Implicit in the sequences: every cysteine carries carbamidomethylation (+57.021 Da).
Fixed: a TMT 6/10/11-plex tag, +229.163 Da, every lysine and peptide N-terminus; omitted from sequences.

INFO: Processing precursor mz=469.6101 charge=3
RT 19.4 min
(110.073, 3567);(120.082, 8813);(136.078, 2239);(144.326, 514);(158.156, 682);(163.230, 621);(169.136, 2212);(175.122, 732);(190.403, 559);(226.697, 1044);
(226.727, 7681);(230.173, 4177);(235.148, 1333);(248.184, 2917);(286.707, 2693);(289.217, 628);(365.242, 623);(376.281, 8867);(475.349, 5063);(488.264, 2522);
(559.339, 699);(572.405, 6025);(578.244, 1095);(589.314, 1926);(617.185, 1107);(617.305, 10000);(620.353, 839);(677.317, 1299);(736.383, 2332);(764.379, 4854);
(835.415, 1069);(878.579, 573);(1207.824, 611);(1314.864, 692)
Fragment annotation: 617.305 = b3, 376.281 = y1, 120.082 = imm F, 572.405 = y3, 475.349 = y2, 764.379 = b4, 230.173 = whole tag, 286.707 = y3++, 488.264 = b2, 736.383 = a4, 589.314 = a3, 835.415 = b5
Peptide: EEEFAPVK
Assignment confidence: 0.99
Alternatives: none
Formula: C59[13C]8H105N11[15N]2O19 | Mass error: +16.0 ppm | Cleavages seen: 6 of 7 | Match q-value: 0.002 | Precursor neutral mass: 1405.808 Da | Residues the ladder does not order: E1-E2

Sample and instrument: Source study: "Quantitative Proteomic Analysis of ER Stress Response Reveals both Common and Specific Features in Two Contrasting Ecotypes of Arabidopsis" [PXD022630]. Taxonomy: Arabidopsis thaliana. Recorded for this sample: material: whole seedlings. Digest: trypsin. Setup: Q Exactive, HCD.